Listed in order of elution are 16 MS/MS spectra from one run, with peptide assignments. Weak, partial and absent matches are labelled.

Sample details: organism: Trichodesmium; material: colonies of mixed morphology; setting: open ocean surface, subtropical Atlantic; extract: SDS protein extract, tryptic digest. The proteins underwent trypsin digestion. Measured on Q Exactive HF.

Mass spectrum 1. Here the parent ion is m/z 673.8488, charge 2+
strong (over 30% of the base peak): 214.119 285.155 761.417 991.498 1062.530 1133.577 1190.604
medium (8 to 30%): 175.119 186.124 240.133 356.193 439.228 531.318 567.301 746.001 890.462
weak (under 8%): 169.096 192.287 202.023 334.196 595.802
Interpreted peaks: 175.119: y1, 531.318: y4, 761.417: y6, 890.462: y7, 991.498: y8, 1062.530: y9, 1133.577: y10, 567.301: y10 2+, 1190.604: y11, 595.802: y11 2+, 214.119: b2, 285.155: b3, 356.193: b4, 439.228: b5-H2O, 186.124: a2
Candidate: [Carbamidomethyl]-VGAATETELKDR
Match confidence: very likely, 85%
Runners-up: something unlisted, long shot, 15%
Mods: carbamidomethylation on the N-terminus
Elemental formula: C55H95N17O22
Backbone bonds with an ion: 8 of 11
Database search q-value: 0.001

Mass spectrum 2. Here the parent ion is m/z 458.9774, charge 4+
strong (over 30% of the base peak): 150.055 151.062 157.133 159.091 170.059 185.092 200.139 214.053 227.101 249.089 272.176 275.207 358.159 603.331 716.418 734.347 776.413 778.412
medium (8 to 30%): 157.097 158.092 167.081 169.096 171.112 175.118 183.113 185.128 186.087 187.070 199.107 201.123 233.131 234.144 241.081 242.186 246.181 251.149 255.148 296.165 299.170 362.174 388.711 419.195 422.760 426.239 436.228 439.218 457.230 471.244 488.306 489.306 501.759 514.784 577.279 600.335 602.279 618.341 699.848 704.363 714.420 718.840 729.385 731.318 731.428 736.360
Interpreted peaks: none made
Candidate: unknown

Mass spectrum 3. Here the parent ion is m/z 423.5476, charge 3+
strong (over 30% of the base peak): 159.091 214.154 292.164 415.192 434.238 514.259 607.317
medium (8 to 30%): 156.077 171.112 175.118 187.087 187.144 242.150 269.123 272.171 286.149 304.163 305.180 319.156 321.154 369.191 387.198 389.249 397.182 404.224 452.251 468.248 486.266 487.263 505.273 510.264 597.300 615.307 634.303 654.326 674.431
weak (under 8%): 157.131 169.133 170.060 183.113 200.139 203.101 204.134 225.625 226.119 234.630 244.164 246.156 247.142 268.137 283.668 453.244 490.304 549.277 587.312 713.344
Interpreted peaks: none made
Candidate: no confident match

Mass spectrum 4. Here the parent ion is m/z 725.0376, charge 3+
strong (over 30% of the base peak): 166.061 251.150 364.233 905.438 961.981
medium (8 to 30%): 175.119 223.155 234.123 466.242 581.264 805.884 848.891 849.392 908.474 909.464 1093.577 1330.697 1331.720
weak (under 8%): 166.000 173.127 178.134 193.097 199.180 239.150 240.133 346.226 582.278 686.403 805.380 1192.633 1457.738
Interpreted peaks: 175.119: y1, 466.242: y3, 581.264: y4, 805.380: y14 2+, 848.891: y15 2+, 905.438: y16 2+, 961.981: y17 2+, 251.150: b2, 364.233: b3, 346.226: b3-H2O, 223.155: a2, 849.392: y15 2+ M+1
Candidate: IHLLSGLGINSERSDN[Deamidated]YQR
Match confidence: very likely, 85%
Runners-up: something unlisted, long shot, 15%
Mods: deamidation on N16
Elemental formula: C92H149N29O32
Backbone bonds with an ion: 7 of 18
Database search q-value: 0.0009

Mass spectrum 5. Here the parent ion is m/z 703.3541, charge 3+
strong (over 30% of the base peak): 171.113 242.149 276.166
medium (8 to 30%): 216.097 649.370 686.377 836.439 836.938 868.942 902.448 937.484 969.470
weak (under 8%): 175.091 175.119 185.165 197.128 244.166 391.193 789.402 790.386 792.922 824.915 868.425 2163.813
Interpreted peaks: none made
Candidate: unknown

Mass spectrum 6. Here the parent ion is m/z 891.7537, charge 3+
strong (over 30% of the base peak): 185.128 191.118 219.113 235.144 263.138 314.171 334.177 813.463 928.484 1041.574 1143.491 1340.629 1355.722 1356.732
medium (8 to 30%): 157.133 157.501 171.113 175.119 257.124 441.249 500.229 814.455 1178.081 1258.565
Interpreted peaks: 441.249: y3, 1143.491: y9, 263.138: b2, 334.177: b3, 235.144: a2
Candidate: VYAVVGKKDDNPENPC[Carbamidomethyl]GC[Carbamidomethyl]IDFFK at M+1
Match confidence: toss-up, 60%
Runners-up: something unlisted, toss-up, 40%

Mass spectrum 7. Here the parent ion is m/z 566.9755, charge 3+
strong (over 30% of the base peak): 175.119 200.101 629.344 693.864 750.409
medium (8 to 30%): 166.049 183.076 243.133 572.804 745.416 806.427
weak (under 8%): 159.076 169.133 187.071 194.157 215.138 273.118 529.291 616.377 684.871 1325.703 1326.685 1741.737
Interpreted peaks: 175.119: y1, 529.291: y8 2+, 572.804: y9 2+, 629.344: y10 2+, 693.864: y11 2+, 750.409: y12 2+, 200.101: b2, 273.118: y2-NH3, 684.871: y11-H2O 2+, 183.076: b2-NH3, 215.138: LE-CO internal, 243.133: LE internal
Candidate: AQLELSQVR[Methyl]QEIDR
Match confidence: long shot, 15%
Runners-up: AQLELSQVRQE[Methyl]IDR, long shot, 15%; AQLELSQVRQEID[Methyl]R, long shot, 5%; something unlisted, likely, 65%

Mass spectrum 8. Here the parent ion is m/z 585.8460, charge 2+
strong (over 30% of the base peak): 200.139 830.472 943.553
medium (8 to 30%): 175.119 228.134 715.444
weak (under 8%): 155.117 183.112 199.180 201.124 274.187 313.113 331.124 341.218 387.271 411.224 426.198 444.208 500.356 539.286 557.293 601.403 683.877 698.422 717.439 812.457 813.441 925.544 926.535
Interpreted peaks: 175.119: y1, 274.187: y2, 387.271: y3, 500.356: y4, 715.444: y6, 830.472: y7, 943.553: y8, 228.134: b2, 341.218: b3, 557.293: b5, 698.422: y6-NH3, 812.457: y7-H2O, 813.441: y7-NH3, 925.544: y8-H2O, 926.535: y8-NH3, 539.286: b5-H2O, 200.139: a2, 313.113: DTN-H2O internal, 331.124: DTN internal, 444.208: LDTN internal
Candidate: [Carbamidomethyl]-IGLDTNILVR
Match confidence: toss-up, 60%
Runners-up: QVLDGGTVIIR, long shot, 10%; something unlisted, long shot, 30%

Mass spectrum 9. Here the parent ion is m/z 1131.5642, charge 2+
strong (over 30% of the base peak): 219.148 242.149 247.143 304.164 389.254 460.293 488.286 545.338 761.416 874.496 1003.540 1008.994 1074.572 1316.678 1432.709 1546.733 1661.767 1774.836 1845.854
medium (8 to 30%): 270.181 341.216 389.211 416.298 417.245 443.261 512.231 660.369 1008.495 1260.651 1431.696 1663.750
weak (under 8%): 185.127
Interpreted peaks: none made
Candidate: unidentified

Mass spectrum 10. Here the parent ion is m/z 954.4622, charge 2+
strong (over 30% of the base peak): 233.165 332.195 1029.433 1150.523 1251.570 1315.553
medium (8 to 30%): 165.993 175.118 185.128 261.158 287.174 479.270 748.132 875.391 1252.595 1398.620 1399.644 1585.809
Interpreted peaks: 175.118: y1, 1029.433: y9, 1315.553: y12, 185.128: b2, 332.195: b3, 1150.523: y11-CH4SO, 1251.570: y12-CH4SO
Candidate: IAFLFTGQGSQYTNM[Oxidation]GR at M+1
Match confidence: very likely, 90%
Mods: oxidation on M15
Elemental formula: C84H127N23O26S
Backbone bonds with an ion: 5 of 16

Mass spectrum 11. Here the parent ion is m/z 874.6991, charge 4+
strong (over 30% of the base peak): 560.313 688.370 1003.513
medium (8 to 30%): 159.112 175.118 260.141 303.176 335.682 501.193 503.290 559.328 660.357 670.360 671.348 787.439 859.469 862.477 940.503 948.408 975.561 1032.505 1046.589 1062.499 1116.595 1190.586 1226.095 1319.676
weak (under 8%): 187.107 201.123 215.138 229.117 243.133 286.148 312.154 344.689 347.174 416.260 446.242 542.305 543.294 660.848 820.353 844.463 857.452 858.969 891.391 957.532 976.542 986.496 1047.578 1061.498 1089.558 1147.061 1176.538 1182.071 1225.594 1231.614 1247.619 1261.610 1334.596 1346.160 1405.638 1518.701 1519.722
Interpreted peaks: 175.118: y1, 303.176: y2, 416.260: y3, 503.290: y4, 560.313: y5, 688.370: y6, 344.689: y6 2+, 787.439: y7, 1003.513: y9, 1116.595: y10, 1231.614: y11, 1182.071: y23 2+, 1225.594: y24 2+, 1046.589: b9, 1089.558: b21 2+, 1190.586: b23 2+, 286.148: y2-NH3, 542.305: y5-H2O, 670.360: y6-H2O, 671.348: y6-NH3, 335.682: y6-H2O 2+, 857.452: y8-NH3, 1346.160: b26-H2O 2+, 159.112: SV-CO internal, 187.107: SV internal, 201.123: TV internal, 215.138: IT internal, 229.117: DL internal, 243.133: LE internal, 1226.095: y24 2+ M+1
Candidate: [Carbamidomethyl]-M[Oxidation]KSVITTVISAADAAGRFPSTSDLESVQGSIQR
Match confidence: long shot, 25%
Runners-up: M[Oxidation]K[Carbamidomethyl]SVITTVISAADAAGRFPSTSDLESVQGSIQR, long shot, 10%; something unlisted, likely, 65%

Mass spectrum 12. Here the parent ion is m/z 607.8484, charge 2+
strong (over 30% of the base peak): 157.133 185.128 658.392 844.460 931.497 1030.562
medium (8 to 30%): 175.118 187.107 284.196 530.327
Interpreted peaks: 175.118: y1, 658.392: y5, 844.460: y6, 931.497: y7, 1030.562: y8, 185.128: b2, 284.196: b3, 157.133: a2, 187.107: VS internal
Candidate: ALVSWNE[Methyl]IIR
Match confidence: likely, 70%
Runners-up: something unlisted, long shot, 30%

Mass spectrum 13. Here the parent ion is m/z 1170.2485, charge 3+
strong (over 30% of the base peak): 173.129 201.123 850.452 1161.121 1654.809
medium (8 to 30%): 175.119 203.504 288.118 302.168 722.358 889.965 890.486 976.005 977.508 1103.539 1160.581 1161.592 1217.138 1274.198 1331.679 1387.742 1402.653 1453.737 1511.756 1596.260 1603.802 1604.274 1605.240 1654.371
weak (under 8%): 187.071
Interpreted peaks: 175.119: y1, 722.358: y6, 850.452: y7, 976.005: y17 2+, 1161.121: y20 2+, 1274.198: y22 2+, 1331.679: y23 2+, 1453.737: y25 2+, 1604.274: y28 2+, 1654.809: y29 2+, 1103.539: y29 3+, 201.123: b2, 302.168: b3, 1603.802: b29 2+, 173.129: a2, 187.071: GE internal, 288.118: TGE internal
Candidate: TVTGEDDEDLIQ[Deamidated]QIGDRAVILFNDKAQGYQR
Match confidence: long shot, 30%
Runners-up: TVTGEDDEDLIQQIGDRAVILFN[Deamidated]DKAQGYQR, long shot, 25%; TVTGEDDEDLIQQ[Deamidated]IGDRAVILFNDKAQGYQR, long shot, 20%; something unlisted, long shot, 25%

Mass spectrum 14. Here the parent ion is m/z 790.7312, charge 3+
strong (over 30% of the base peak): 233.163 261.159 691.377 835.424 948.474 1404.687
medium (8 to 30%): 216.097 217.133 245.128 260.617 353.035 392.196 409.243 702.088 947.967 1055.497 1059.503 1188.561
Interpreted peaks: 409.243: y3, 691.377: y6, 835.424: y8, 1404.687: y13, 947.967: y17 2+, 1055.497: y19 2+, 261.159: b2, 1188.561: b10, 233.163: a2, 216.097: SQ internal, 217.133: PF-CO internal, 245.128: PF internal, 392.196: PFF internal
Candidate: FLSQPFFVAEVFTGSPGQYVK with a sodium ion in place of a proton (+21.982 Da) (unlocalised)
Match confidence: toss-up, 40%
Runners-up: something unlisted, toss-up, 60%

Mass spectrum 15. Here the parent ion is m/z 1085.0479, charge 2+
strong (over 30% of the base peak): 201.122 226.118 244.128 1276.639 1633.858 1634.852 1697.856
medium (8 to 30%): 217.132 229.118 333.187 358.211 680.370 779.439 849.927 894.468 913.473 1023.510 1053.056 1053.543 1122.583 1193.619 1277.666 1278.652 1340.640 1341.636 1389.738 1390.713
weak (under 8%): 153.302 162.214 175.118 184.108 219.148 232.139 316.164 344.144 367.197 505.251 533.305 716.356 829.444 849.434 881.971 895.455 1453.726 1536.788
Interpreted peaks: none made
Candidate: none found

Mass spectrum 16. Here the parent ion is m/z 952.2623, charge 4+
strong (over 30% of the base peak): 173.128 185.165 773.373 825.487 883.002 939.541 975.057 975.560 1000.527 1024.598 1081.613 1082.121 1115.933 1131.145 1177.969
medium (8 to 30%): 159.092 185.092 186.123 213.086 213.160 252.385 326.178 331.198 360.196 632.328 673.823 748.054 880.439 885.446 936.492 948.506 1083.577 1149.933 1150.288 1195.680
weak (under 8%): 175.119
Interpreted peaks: 175.119: y1, 825.487: y15 2+, 883.002: y16 2+, 939.541: y17 2+, 975.057: y18 2+, 1024.598: y19 2+, 1081.613: y20 2+, 1131.145: y21 2+, 1083.577: y31 3+, 1115.933: y32 3+, 213.160: b2, 360.196: b3, 936.492: b9, 673.823: b13 2+, 773.373: b15 2+, 326.178: y3-NH3, 185.165: a2, 975.560: y18 2+ M+1, 1082.121: y20 2+ M+1
Candidate: IVM[Oxidation]TPHLGASTAEAQVNVAIDVAEQIRDVLLGLPAR with a sodium ion in place of a proton (+21.982 Da) (unlocalised)
Match confidence: long shot, 35%
Runners-up: something unlisted, likely, 65%